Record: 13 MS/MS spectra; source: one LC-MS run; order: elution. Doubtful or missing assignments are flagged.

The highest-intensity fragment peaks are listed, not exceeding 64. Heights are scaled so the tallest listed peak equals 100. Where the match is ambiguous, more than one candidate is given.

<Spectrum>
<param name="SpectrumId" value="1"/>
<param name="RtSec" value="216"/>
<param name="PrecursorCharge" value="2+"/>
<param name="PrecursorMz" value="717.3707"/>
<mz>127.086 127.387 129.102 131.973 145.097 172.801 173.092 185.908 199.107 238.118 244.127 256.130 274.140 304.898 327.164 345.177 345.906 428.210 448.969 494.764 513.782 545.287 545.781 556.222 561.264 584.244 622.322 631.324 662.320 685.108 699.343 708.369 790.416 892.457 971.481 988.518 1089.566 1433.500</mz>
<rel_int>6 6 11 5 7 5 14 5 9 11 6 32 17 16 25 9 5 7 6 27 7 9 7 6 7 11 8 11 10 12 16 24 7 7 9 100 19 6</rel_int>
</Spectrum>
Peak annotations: y6 = 662.320, y7 = 790.416, y9 = 988.518, y9^2 = 494.764, y10 = 1089.566, y10^2 = 545.287, y12^2 = 631.324, b2 = 173.092, b3 = 274.140, b4 = 345.177, y9-17 = 971.481, y12-18^2 = 622.322, b3-18 = 256.130, b4-18 = 327.164, b5-18 = 428.210, a2 = 145.097, precursor-18^2 = 708.369, int(TP) = 199.107
Leading candidate: ATTATPTKTNRSGQ
Confidence in the match: confident, 99%
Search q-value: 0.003

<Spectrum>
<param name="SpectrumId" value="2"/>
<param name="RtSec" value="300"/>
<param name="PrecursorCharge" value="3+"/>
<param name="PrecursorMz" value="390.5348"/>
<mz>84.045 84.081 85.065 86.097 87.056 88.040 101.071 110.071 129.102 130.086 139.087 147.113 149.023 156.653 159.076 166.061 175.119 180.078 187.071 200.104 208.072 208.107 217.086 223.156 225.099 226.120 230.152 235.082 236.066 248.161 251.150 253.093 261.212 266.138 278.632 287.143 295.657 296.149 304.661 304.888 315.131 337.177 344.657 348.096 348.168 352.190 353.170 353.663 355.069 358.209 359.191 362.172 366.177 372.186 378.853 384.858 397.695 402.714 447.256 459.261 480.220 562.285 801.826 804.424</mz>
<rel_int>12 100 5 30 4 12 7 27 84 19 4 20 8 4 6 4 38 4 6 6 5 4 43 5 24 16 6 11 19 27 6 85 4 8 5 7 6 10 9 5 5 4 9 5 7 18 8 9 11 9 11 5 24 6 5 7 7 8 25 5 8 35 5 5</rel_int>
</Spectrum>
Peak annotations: y1 = 147.113, y2 = 248.161, y4 = 447.256, y5 = 562.285, y7 = 804.424, y7^2 = 402.714, y8^2 = 459.261, y9^3 = 352.190, b2 = 253.093, b3 = 366.177, b4 = 480.220, b5^2 = 304.661, b6^2 = 362.172, b7^2 = 397.695, y1-18 = 129.102, y1-17 = 130.086, y2-18 = 230.152, y3-18 = 358.209, y3-17 = 359.191, y6-17^2 = 337.177, b2-18 = 235.082, b3-18 = 348.168, b5-18^2 = 295.657, b5-17^2 = 296.149, b6-18^2 = 353.170, b6-17^2 = 353.663, a1 = 88.040, a2 = 225.099, precursor-17^3 = 384.858, int(DA-28) = 159.076, int(DA) = 187.071, int(AQ) = 200.104, int(HI-28) = 223.156, int(HI) = 251.150, int(DAQ) = 315.131, imm Q-17 = 84.045, imm K-17 = 84.081, imm L/I = 86.097, imm N = 87.056, imm Q = 101.071, imm H = 110.071
Leading candidate: DHINKDAQTK
Confidence in the match: confident, 99%
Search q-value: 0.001

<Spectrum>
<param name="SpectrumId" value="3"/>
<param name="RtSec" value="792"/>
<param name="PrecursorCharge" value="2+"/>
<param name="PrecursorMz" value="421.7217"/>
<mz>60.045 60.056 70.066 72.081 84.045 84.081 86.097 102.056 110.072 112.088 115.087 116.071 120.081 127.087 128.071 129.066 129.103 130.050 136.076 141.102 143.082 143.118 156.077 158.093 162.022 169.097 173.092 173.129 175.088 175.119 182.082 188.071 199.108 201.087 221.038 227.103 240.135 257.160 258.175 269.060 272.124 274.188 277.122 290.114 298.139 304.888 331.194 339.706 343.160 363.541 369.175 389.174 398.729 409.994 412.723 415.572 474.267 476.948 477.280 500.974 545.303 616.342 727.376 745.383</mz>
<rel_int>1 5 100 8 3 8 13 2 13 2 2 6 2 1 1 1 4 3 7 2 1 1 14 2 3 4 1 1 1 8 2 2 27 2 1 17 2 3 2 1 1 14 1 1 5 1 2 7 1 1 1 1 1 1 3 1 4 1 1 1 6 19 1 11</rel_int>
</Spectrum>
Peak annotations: y1 = 175.119, y2 = 274.188, y4 = 474.267, y5 = 545.303, y6 = 616.342, y7 = 745.383, b2 = 227.103, b3 = 298.139, b4 = 369.175, y1-17 = 158.093, y2-17 = 257.160, y7-18 = 727.376, a2 = 199.108, int(AA-28) = 115.087, int(AA) = 143.082, int(EA-28) = 173.092, int(EA) = 201.087, int(EAA) = 272.124, int(EAAA) = 343.160, imm P = 70.066, imm V = 72.081, imm E-18 = 84.045, imm E = 102.056, imm R-17 = 112.088
Leading candidate: PEAAAEVR
Confidence in the match: confident, 99%
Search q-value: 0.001

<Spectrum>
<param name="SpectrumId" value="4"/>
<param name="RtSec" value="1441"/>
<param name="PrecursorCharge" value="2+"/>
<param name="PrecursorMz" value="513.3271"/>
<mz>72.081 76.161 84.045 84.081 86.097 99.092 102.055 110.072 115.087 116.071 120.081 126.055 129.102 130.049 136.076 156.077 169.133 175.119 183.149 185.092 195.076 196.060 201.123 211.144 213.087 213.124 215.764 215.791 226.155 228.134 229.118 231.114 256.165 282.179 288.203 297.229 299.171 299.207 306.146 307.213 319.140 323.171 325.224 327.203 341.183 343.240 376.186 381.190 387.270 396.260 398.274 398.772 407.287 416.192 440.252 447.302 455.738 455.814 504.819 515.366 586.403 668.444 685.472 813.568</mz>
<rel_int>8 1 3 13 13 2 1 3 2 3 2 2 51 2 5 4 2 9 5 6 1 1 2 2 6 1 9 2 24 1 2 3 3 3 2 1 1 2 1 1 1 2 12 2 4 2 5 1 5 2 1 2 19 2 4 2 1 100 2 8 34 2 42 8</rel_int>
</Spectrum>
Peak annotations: y1 = 175.119, y2 = 288.203, y3 = 387.270, y4 = 515.366, y5 = 586.403, y6 = 685.472, y6^2 = 343.240, y7 = 813.568, y7^2 = 407.287, y8^2 = 455.814, b2 = 213.087, b3 = 341.183, b4 = 440.252, y6-17 = 668.444, y7-17^2 = 398.772, y8-17^2 = 447.302, b2-18 = 195.076, b3-18 = 323.171, a2 = 185.092, precursor-17^2 = 504.819, int(PK) = 226.155, int(KVA) = 299.207, int(PKV) = 325.224, int(PKVA) = 396.260, int(VAKV) = 398.274, imm V = 72.081, imm K-17 = 84.081, imm L/I = 86.097
Leading candidate: DPKVAKVLR
Confidence in the match: confident, 99%
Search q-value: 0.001

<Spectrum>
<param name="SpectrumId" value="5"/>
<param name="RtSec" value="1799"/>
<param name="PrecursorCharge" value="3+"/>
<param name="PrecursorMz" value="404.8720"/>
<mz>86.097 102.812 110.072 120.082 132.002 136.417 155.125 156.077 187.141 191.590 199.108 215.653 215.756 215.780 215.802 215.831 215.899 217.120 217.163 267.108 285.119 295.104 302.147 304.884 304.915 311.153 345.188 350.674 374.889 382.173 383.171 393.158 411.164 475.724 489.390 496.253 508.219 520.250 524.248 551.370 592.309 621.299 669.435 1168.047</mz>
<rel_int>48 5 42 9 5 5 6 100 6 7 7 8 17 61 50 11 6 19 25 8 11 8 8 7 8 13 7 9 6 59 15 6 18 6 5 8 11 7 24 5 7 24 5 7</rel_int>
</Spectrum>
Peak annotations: y1 = 156.077, y2 = 285.119, y3 = 382.173, y3^2 = 191.590, y5 = 592.309, y6^2 = 345.188, b4 = 411.164, b5 = 524.248, b6 = 621.299, b6^2 = 311.153, y2-18 = 267.108, b6-18^2 = 302.147, b7-18^2 = 350.674, a4 = 383.171, a5 = 496.253, imm L/I = 86.097, imm H = 110.072
Leading candidate: TGDHIPPIPEH
Confidence in the match: confident, 99%
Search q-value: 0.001

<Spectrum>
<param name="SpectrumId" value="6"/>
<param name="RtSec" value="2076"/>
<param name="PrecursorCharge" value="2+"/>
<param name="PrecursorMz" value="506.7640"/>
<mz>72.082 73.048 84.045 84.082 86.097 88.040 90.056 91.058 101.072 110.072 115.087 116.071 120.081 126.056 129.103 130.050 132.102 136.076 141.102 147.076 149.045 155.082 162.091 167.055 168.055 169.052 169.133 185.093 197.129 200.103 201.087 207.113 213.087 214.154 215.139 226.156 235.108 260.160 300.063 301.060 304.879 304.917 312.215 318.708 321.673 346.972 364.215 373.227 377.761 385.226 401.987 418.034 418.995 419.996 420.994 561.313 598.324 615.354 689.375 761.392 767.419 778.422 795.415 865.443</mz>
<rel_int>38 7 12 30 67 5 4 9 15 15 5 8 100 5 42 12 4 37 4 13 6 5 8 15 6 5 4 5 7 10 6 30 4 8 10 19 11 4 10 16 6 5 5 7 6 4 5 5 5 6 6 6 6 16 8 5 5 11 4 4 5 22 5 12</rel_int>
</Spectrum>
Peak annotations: y1 = 90.056, y6 = 615.354, y7 = 778.422, y8 = 865.443, b2 = 235.108, b7 = 795.415, y2-18 = 200.103, y2-17 = 201.087, y6-17 = 598.324, y7-17 = 761.392, a2 = 207.113, a7 = 767.419, imm Q-17 = 84.045, imm L/I = 86.097, imm Q = 101.072, imm F = 120.081, imm Y = 136.076
Leading candidate: FSYGRALQA
Confidence in the match: confident, 98%
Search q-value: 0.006

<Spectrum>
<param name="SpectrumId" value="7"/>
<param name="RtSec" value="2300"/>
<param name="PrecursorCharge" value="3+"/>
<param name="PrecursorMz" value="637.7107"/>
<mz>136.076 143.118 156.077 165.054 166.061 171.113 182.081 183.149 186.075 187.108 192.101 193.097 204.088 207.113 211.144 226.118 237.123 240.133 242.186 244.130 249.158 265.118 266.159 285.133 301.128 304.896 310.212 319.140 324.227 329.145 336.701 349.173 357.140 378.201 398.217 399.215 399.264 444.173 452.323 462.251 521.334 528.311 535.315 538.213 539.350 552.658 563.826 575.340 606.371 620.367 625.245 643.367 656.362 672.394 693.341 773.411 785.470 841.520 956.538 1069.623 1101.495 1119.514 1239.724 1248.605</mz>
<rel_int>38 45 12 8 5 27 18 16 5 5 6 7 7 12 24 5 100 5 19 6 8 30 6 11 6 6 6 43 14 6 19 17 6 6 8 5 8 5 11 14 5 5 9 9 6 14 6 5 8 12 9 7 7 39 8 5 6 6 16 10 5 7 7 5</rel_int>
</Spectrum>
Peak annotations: y3 = 349.173, y4 = 462.251, y5 = 575.340, y6 = 672.394, y6^2 = 336.701, y7 = 785.470, b2 = 171.113, b6 = 656.362, b10^2 = 563.826, b11 = 1239.724, b11^2 = 620.367, a2 = 143.118, int(VIP) = 310.212, int(IPI) = 324.227, int(PILK) = 452.323
Leading candidate: AVIDKEKKDVIPILKSD
Confidence in the match: probable, 90%
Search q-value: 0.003

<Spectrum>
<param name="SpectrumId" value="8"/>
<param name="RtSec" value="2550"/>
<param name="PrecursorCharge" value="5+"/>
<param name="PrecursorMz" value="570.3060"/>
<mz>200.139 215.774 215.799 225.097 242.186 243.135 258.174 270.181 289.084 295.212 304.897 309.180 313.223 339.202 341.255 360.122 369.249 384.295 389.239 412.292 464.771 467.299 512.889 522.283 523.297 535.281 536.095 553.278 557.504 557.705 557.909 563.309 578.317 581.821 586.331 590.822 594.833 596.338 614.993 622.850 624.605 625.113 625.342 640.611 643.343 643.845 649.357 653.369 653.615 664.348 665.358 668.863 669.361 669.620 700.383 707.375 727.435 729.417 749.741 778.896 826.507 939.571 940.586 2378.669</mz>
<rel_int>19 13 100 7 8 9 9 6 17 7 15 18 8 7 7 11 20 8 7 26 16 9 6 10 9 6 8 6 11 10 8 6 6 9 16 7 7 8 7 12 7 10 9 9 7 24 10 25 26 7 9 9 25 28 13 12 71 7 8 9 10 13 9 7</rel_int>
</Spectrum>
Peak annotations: y4^2 = 258.174, y8^2 = 464.771, y9^2 = 522.283, y10^2 = 586.331, y11^2 = 643.845, y12^2 = 700.383, y17^3 = 664.348, y19^3 = 749.741, b2 = 289.084, b3 = 360.122, precursor-64^5 = 557.504, precursor-64^5 iso1 = 557.705, precursor-64^5 iso2 = 557.909
Leading candidate: [Acetyl]-MDAIKKKM[Oxidation]QGMKIDKDNALDRALR
Confidence in the match: possible, 45%
Could also be: [Acetyl]-MDAIKKKMQGM[Oxidation]KIDKDNALDRALR (possible, 45%)
Localization is not certain.

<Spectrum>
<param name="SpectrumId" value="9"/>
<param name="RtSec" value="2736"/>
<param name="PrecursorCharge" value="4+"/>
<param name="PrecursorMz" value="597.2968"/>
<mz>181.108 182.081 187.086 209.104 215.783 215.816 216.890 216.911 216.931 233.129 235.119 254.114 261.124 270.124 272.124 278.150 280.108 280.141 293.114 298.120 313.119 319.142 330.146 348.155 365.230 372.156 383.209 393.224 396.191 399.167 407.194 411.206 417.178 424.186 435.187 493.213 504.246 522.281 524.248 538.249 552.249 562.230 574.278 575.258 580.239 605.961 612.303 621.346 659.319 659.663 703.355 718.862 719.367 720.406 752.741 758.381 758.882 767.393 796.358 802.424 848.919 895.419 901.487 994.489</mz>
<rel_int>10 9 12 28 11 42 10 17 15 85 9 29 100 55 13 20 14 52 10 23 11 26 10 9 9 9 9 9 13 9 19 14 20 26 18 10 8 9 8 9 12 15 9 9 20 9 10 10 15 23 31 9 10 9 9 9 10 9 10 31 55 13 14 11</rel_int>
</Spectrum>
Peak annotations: y1 = 182.081, y2 = 319.142, y4 = 575.258, y5 = 703.355, y5^3 = 235.119, y6 = 802.424, y7 = 901.487, y11^2 = 718.862, y13^2 = 848.919, y16^3 = 659.319, b2 = 298.120, b3 = 411.206, b2-18 = 280.108, a2 = 270.124, a3 = 383.209, int(AAH) = 280.141, int(IAAH) = 393.224, int(YKD) = 407.194, int(PYKD) = 504.246, int(KQQH) = 522.281, int(PYKDEY) = 796.358, y11^2 iso1 = 719.367
Leading candidate: [Gln->pyro-Glu]-QWIAAHPYKDEYVVKQQHY
Confidence in the match: confident, 99%
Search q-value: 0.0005

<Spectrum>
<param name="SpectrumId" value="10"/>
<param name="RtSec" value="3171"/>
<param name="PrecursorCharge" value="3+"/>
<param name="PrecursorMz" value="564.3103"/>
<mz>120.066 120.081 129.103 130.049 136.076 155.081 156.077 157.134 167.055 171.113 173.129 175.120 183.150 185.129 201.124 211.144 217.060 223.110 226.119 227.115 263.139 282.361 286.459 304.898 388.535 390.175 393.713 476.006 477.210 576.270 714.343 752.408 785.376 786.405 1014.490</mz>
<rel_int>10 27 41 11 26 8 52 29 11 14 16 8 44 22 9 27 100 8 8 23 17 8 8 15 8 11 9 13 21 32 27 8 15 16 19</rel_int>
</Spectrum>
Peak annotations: y1 = 156.077, y2 = 227.115, y3 = 390.175, y4 = 477.210, y5 = 576.270, y7 = 786.405, y7^2 = 393.713, b2 = 185.129, a2 = 157.134, imm F = 120.081, imm Y = 136.076
Leading candidate: AIVKTSFASPLVSYAH
Confidence in the match: possible, 45%
Could also be: AIVKTSFASPIVSYAH (possible, 45%)
The I/L forms fit the peaks equally well.

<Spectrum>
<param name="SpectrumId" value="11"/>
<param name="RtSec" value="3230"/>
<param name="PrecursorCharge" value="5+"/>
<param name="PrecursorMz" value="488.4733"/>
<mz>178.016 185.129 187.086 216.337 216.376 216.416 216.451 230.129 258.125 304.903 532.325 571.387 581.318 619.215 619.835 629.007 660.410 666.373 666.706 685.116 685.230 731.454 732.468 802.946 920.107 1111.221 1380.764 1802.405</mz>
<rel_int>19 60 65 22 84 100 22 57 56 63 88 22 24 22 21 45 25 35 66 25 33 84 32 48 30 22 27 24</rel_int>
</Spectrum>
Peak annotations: y4 = 532.325, y6 = 731.454, y13^2 = 802.946, y14^3 = 581.318, y17^3 = 666.373, b2 = 185.129, y17^3 iso1 = 666.706
Leading candidate: ALAWIAAHPQKEEYVAKPLRF
Confidence in the match: probable, 90%
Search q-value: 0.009

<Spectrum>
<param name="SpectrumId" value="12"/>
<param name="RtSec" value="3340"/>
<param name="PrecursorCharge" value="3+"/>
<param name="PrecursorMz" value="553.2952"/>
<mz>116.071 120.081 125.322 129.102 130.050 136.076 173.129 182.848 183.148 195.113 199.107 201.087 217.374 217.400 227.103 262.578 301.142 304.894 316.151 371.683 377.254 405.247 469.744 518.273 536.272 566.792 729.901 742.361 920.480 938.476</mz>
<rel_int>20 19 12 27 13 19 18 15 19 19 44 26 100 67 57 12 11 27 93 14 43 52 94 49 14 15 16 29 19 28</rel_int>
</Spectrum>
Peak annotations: y3 = 316.151, b7 = 742.361, b7^2 = 371.683, b9 = 938.476, b9^2 = 469.744, b10^2 = 518.273, b11^2 = 566.792, y2-18 = 201.087, b9-18 = 920.480, int(PPPI) = 405.247
Leading candidate: HPEGAHLPVPPPIPEA
Confidence in the match: probable, 90%
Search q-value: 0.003

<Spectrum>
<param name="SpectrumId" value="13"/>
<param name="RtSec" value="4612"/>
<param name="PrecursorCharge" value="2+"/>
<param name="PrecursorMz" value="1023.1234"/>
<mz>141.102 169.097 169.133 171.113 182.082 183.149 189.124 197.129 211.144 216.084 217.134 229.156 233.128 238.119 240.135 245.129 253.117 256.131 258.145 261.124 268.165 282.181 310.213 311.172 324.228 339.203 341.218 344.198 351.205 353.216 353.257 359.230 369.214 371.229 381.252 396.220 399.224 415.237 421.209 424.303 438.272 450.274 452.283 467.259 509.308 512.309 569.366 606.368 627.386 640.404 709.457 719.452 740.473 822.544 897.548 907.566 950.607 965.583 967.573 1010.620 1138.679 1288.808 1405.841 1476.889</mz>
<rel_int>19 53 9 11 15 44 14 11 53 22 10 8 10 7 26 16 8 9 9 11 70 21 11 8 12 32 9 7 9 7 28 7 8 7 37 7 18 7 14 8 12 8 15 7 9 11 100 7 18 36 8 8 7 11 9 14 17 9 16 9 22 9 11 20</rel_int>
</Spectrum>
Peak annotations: y2 = 189.124, y4 = 359.230, y6 = 569.366, y10 = 907.566, b4 = 399.224, b5 = 512.309, b6 = 640.404, b9 = 897.548, b10 = 1010.620, b12 = 1138.679, b15 = 1405.841, b16 = 1476.889, y2-18 = 171.113, y4-18 = 341.218, a3 = 258.145, a4 = 371.229, int(APA) = 240.135, int(PAV) = 268.165, int(APL) = 282.181, int(PII) = 324.228, int(IGAP) = 339.203, int(VAPL) = 381.252, int(PLGLG) = 438.272
Leading candidate: STPIIKSGLIGAPAVAPLGLGL
Confidence in the match: possible, 45%
Could also be: STPIIKSGIIGAPAVAPLGLGL (possible, 45%)
The I/L forms fit the peaks equally well.

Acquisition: The sample was prepared from Hermetia illucens. Whole larvae collected 24 h after injection were ground in liquid nitrogen and lysed in 8 M urea with protease inhibitor, sonicated and centrifuged; peptides were collected by ultrafiltration and analysed by EASY-nLC 1200 nanoLC-MS/MS on a Q Exactive HF-X. No protease was added before measurement. Fragmentation by HCD; spectra measured on Q Exactive HF-X.